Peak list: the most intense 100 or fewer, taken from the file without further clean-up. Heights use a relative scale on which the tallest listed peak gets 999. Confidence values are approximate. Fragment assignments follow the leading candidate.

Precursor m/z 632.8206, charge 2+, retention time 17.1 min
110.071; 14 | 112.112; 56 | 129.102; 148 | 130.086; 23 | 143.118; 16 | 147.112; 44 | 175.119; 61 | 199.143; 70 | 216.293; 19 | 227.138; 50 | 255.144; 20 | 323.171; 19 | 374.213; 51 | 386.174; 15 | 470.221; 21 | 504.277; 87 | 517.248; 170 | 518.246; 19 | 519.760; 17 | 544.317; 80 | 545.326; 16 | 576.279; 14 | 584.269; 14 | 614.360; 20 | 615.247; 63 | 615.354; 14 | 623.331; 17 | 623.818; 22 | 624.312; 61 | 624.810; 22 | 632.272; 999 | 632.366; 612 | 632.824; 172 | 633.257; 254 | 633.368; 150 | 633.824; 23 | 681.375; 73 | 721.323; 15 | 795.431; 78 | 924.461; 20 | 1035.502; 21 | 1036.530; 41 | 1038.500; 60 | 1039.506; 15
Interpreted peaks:
Imm-H	110.07
a1	112.11
y1	175.12
a2	199.14
b2	227.14
b3-H2O	323.17
y3	374.21
b4	470.22
y9++	519.76
y5	544.32
y5 M+1	545.33
b5	584.27
precursor-H2O++	623.82
precursor-NH3++	624.31
precursor-NH3++ M+1	624.81
precursor++	632.82
y6	681.38
b6	721.32
y8	924.46
y9	1038.50
y9 M+1	1039.51
Plausible peptides:
1) (+26)-LSNENHGIAQR (medium, 65%)
2) anything else (very low, 35%)

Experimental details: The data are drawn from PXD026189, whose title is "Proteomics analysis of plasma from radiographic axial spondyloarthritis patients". Organism(s): Homo sapiens. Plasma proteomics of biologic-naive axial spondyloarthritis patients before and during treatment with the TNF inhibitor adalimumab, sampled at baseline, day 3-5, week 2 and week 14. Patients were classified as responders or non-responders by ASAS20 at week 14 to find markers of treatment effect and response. Sample details: material: depleted plasma; treatment: adalimumab; clinical group: axial spondyloarthritis, non-responder. The proteins were cleaved with trypsin. For these measurements the instrument was Q Exactive HF.